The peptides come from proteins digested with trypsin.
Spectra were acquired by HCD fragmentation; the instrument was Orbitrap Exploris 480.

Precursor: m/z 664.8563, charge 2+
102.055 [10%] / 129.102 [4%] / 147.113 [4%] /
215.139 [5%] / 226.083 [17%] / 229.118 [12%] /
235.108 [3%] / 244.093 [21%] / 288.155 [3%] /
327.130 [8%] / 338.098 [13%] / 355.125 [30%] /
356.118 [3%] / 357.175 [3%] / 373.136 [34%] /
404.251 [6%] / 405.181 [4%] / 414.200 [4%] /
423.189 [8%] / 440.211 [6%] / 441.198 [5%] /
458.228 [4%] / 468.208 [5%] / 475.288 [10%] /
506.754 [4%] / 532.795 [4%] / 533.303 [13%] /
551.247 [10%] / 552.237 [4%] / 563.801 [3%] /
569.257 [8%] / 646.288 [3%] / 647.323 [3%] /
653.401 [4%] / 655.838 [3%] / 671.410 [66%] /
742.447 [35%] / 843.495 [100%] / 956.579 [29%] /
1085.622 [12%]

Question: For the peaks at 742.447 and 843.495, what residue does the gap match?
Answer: It works out to 101.048, which fits threonine (T) (residue mass 101.048).

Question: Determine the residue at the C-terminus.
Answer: Lysine [K].

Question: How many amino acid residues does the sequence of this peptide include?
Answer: Number of residues: 13.

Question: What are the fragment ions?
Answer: 843.50 = y9+, 671.41 = y7+, 742.45 = y8+, 373.14 = b3+, 355.13 = b3-H2O+, 956.58 = y10+, 244.09 = b2+, 226.08 = b2-H2O+, 1085.62 = y11+, 475.29 = y5+, 102.06 = a1+, 569.26 = b5-H2O+, 404.25 = y4+, 215.14 = int IT, 468.21 = b4-H2O+, 129.10 = y1-H2O+, 458.23 = int NEIT, 653.40 = y7-H2O+, 147.11 = y1+, 357.18 = int NEI

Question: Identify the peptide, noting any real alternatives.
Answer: ENEITAPVAGTVK
Posterior probability: 99%

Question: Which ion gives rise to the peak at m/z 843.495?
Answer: Ion: y9+. m/z: 843.495. Corresponds to the last 9 residues (TAPVAGTVK), charge 1+.